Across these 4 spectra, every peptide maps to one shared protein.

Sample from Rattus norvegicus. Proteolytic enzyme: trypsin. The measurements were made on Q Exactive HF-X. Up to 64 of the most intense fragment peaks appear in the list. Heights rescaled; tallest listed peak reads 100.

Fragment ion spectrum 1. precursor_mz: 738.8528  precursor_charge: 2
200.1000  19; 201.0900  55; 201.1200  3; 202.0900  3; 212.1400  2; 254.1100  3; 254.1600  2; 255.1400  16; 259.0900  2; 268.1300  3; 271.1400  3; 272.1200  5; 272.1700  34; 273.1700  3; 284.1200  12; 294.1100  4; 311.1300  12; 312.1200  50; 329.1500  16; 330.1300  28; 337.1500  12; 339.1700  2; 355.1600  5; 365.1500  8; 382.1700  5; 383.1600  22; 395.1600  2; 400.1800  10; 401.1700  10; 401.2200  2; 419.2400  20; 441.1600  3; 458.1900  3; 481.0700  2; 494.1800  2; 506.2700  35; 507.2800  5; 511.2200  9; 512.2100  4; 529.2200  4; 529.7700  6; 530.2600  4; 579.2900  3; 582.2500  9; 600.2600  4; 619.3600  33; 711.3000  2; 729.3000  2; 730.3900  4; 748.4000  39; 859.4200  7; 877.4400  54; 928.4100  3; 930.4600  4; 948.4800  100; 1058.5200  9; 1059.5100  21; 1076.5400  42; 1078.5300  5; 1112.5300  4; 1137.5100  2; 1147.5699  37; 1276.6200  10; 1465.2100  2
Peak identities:
- b2, 201.09
- y2-H2O, 254.16
- AQA internal, 271.14
- y2, 272.17
- b3-H2O, 312.12
- b3, 330.13
- b4-H2O, 383.16
- AEAQ internal, 400.18
- b4, 401.17
- y3, 419.24
- QAEE internal, 458.19
- y4, 506.27
- b5-H2O, 511.22
- b5, 529.22
- y9-H2O++, 529.77
- y9-NH3++, 530.26
- b6-H2O, 582.25
- b6, 600.26
- y5, 619.36
- b7-H2O, 711.30
- b7, 729.30
- y6-H2O, 730.39
- y6, 748.40
- y7-H2O, 859.42
- y7, 877.44
- y8-H2O, 930.46
- y8, 948.48
- y9-H2O, 1058.52
- y9-NH3, 1059.51
- y9, 1076.54
- y10, 1147.57
- y11, 1276.62
Interpretation: EAEAQAEELSFPR (99%)

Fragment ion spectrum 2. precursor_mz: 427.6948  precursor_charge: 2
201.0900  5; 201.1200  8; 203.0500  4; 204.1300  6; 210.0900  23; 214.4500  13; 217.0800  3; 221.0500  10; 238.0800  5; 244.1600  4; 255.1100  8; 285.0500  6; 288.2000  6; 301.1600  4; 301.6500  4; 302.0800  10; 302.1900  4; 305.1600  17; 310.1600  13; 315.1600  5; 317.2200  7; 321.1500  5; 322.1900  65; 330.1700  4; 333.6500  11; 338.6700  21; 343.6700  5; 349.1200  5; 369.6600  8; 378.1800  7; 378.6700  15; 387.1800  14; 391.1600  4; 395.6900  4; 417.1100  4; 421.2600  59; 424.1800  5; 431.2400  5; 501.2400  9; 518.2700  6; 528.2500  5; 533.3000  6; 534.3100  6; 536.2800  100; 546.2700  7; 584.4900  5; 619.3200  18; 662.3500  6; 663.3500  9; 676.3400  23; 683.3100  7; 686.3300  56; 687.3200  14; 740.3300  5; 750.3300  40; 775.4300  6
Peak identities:
- b3-CH4SO, 255.11
- b3-NH3, 302.08
- y2-NH3, 305.16
- y2, 322.19
- y5-NH3++, 333.65
- b4-NH3, 417.11
- y3, 421.26
- y4-H2O, 518.27
- y4, 536.28
- y5-CH4SO, 619.32
- y6-CH4SO, 676.34
- y5, 683.31
- y6, 740.33
Interpretation: NGM[Oxidation]DVFR (99%)

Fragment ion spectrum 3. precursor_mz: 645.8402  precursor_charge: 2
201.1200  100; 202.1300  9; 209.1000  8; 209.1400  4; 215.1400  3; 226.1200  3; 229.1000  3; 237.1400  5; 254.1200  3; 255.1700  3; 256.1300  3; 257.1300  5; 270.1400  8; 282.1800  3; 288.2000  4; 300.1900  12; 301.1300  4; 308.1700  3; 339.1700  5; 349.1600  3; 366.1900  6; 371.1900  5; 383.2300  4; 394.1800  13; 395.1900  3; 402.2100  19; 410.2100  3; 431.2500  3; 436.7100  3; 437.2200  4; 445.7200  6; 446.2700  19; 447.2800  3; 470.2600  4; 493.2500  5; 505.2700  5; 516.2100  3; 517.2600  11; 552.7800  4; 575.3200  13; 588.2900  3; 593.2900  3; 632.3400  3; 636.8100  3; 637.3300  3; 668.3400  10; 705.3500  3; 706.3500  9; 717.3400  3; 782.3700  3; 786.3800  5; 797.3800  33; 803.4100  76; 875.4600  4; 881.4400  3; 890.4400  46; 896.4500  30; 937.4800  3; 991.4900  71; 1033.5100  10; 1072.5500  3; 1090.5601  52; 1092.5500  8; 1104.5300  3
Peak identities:
- b2, 201.12
- TI internal, 215.14
- PM internal, 229.10
- b3-H2O, 282.18
- y2, 288.20
- b3, 300.19
- b4-H2O, 383.23
- y7++, 402.21
- y8-H2O++, 436.71
- y8++, 445.72
- y4, 446.27
- b5-H2O, 470.26
- PMEGT internal, 516.21
- y5, 575.32
- precursor-NH3++, 637.33
- y6, 706.35
- y7-NH3, 786.38
- y7, 803.41
- y8, 890.44
- y9, 991.49
- y10-H2O, 1072.55
- y10, 1090.56
Interpretation: TVVTSPMEGTIR (99%)

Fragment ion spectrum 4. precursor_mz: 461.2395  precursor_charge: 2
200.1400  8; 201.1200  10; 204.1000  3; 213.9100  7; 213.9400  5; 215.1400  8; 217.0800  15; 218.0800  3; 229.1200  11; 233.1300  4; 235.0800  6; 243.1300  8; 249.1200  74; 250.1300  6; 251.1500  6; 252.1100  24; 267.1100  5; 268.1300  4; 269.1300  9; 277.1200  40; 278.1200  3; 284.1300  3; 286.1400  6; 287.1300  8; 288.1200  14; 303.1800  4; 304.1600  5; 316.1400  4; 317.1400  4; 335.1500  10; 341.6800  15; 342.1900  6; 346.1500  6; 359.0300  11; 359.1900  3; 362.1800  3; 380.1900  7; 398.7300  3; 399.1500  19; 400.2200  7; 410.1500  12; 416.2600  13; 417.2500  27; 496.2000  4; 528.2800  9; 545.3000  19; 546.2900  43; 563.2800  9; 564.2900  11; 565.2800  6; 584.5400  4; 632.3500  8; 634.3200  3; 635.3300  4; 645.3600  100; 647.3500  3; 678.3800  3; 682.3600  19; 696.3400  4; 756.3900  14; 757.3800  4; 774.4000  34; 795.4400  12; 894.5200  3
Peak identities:
- EV internal, 229.12
- a2, 249.12
- b2, 277.12
- y2, 304.16
- y3-NH3, 400.22
- y3, 417.25
- y4-H2O, 528.28
- y4, 546.29
- y5, 645.36
- y6-H2O, 756.39
- y6-NH3, 757.38
- y6, 774.40
Interpretation: FEVELER (99%)

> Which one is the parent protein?
Pyruvate carboxylase, mitochondrial (Pc, P52873).

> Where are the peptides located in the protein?
NGMDVFR (669-675), EAEAQAEELSFPR (930-942), FEVELER (1048-1054), TVVTSPMEGTIR (1147-1158).

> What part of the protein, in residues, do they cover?
39 of 1178 residues covered (3%).